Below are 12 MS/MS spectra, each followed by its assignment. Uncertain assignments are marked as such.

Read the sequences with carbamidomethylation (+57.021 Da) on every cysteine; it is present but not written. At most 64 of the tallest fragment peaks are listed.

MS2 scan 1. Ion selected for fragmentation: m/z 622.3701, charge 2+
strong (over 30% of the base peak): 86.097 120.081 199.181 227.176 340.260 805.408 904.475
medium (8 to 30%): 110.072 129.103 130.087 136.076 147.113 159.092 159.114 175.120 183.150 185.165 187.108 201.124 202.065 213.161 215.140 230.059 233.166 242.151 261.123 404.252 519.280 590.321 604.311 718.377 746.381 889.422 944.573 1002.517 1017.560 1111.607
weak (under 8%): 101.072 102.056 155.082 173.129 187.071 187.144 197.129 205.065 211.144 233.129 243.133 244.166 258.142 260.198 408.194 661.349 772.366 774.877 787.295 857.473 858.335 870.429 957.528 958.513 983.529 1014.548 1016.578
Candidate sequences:
1) ILLVSGAADGTVK, near certain, 99%
Peak labels:
| m/z | ion |
|---|---|
| 147.113 | y1 |
| 404.252 | y4 |
| 519.280 | y5 |
| 590.321 | y6 |
| 661.349 | y7 |
| 718.377 | y8 |
| 805.408 | y9 |
| 904.475 | y10 |
| 1017.560 | y11 |
| 227.176 | b2 |
| 340.260 | b3 |
| 129.103 | y1-H2O |
| 130.087 | y1-NH3 |
| 199.181 | a2 |
| 159.114 | internal-VS-CO |
| 173.129 | internal-TV-CO |
| 185.165 | internal-LV-CO |
| 187.071 | internal-AD |
| 187.108 | internal-VS |
| 201.124 | internal-TV |
| 213.161 | internal-LV |
| 86.097 | immonium L/I |

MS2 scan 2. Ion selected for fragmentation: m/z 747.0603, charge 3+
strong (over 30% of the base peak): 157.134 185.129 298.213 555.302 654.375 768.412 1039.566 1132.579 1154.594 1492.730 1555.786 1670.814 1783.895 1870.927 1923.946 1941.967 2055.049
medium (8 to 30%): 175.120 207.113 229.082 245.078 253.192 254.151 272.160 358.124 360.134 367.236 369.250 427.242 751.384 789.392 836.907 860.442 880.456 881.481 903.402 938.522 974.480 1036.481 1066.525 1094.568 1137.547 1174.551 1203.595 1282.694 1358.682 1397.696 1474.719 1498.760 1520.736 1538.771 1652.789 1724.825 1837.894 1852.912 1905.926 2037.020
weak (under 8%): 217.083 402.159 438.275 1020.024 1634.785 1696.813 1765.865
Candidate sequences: no confident match

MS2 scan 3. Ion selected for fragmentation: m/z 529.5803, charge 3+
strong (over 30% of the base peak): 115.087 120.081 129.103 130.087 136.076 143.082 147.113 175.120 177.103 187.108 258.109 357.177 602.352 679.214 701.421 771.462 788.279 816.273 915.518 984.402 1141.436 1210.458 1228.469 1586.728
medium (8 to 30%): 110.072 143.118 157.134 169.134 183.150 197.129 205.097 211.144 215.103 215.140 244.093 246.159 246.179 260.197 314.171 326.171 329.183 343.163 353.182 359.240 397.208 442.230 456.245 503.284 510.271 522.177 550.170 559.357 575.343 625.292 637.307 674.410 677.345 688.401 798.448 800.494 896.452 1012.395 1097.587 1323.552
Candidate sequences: not identified

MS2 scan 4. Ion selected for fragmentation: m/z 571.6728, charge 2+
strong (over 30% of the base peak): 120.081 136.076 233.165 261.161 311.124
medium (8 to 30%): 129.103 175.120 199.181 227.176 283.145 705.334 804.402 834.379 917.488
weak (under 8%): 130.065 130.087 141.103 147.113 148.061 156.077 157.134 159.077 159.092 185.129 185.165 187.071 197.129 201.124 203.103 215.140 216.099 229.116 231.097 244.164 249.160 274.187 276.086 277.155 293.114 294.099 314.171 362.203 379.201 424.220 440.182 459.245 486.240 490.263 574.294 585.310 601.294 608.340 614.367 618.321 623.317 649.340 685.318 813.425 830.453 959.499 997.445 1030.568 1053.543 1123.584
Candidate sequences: none found

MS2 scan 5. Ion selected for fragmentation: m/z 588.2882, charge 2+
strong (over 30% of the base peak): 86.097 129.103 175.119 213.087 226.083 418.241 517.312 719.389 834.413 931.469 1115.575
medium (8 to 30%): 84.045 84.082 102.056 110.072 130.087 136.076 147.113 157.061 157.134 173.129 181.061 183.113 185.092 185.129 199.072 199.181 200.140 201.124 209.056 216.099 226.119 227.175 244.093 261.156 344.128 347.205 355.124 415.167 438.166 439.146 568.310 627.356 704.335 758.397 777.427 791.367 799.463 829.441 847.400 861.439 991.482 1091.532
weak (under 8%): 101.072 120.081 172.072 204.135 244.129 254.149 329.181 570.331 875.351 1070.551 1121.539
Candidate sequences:
1) TNLSQQNWGK, toss-up, 45%
Peak labels:
| m/z | ion |
|---|---|
| 147.113 | y1 |
| 204.135 | y2 |
| 847.400 | y7 |
| 216.099 | b2 |
| 329.181 | b3 |
| 129.103 | y1-H2O |
| 130.087 | y1-NH3 |
| 199.072 | b2-NH3 |
| 84.045 | immonium Q-NH3 |
| 84.082 | immonium K-NH3 |
| 86.097 | immonium L/I |
| 101.072 | immonium Q |

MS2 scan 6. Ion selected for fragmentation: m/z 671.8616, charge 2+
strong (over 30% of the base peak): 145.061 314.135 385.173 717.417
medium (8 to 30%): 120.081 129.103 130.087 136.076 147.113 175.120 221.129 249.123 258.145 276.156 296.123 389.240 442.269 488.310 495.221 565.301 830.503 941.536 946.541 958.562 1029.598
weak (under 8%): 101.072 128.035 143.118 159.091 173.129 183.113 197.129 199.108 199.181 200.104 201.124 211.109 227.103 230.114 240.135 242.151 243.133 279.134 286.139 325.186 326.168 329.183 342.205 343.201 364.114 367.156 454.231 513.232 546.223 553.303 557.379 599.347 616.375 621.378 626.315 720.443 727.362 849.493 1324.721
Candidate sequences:
1) TDPAAAVKELAEK, long shot, 35%
2) TPDAAAVKELAEK, long shot, 10%
The peaks leave doubt about the order of one residue pair.
Peak labels under the best match:
| m/z | ion |
|---|---|
| 147.113 | y1 |
| 276.156 | y2 |
| 717.417 | y6 |
| 958.562 | y9 |
| 1029.598 | y10 |
| 314.135 | b3 |
| 385.173 | b4 |
| 626.315 | b7 |
| 129.103 | y1-H2O |
| 130.087 | y1-NH3 |
| 258.145 | y2-H2O |
| 329.183 | y3-H2O |
| 442.269 | y4-H2O |
| 941.536 | y9-NH3 |
| 296.123 | b3-H2O |
| 286.139 | a3 |
| 240.135 | internal-PAA |
| 242.151 | internal-AAV |
| 243.133 | internal-EL |

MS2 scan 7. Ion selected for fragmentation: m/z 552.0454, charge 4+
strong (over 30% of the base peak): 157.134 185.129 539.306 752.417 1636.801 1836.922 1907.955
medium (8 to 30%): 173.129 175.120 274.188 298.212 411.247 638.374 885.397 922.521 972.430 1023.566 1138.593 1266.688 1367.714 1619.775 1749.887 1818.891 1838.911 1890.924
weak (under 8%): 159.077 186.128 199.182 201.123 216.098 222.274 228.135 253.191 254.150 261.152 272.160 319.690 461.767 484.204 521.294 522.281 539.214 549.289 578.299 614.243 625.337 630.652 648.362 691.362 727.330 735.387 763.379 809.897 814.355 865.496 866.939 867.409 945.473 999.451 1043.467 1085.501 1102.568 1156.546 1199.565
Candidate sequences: unidentified

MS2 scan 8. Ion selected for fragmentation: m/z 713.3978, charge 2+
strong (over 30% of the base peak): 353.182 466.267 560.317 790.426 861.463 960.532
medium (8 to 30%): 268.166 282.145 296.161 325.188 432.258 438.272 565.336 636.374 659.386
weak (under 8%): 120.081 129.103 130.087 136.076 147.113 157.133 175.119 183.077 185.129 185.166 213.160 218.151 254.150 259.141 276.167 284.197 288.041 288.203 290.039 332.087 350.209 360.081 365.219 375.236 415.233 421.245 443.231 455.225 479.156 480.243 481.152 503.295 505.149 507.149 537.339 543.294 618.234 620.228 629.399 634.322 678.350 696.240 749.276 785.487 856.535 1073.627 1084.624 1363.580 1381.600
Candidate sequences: unidentified

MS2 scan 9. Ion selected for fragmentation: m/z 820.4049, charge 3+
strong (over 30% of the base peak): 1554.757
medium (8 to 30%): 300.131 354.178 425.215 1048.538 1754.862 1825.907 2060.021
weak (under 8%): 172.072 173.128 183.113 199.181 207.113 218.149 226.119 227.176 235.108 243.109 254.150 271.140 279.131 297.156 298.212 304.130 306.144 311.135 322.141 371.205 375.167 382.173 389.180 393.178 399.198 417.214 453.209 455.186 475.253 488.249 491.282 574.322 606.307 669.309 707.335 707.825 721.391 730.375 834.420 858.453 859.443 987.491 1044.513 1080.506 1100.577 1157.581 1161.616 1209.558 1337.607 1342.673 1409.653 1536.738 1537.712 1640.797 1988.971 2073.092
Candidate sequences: no peptide assigned

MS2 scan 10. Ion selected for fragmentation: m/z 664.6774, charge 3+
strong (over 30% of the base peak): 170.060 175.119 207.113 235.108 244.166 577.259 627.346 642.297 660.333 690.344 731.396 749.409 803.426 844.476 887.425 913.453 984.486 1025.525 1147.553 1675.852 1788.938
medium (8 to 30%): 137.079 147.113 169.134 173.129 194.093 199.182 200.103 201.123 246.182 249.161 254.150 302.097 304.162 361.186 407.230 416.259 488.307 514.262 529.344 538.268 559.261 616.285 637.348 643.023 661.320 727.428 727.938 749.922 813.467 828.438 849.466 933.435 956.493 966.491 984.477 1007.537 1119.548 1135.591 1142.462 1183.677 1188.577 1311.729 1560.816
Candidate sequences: not identified

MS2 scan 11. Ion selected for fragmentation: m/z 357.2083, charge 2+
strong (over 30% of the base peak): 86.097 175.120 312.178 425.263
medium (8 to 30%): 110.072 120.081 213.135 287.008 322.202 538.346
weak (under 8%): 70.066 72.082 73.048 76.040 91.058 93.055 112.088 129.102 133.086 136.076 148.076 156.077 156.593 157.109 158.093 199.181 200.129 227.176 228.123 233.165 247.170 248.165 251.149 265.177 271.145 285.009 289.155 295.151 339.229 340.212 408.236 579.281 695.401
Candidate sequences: no confident match

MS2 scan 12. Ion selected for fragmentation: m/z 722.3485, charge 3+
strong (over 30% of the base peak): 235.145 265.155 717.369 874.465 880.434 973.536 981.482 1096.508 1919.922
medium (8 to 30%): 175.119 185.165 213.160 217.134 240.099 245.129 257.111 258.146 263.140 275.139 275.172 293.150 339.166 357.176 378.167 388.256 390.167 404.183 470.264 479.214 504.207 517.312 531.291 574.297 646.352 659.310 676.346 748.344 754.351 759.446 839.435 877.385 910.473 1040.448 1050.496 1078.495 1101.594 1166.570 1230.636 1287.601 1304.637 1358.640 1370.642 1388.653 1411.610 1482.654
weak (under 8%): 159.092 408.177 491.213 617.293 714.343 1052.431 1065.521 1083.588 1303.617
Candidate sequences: unassigned

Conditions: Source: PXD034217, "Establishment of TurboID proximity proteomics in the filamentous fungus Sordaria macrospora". Biological source: Sordaria macrospora. Digestion of the proteins employed trypsin. Run on Q Exactive HF. Where isotope peaks gave a fragment's charge, it was converted to its singly charged m/z.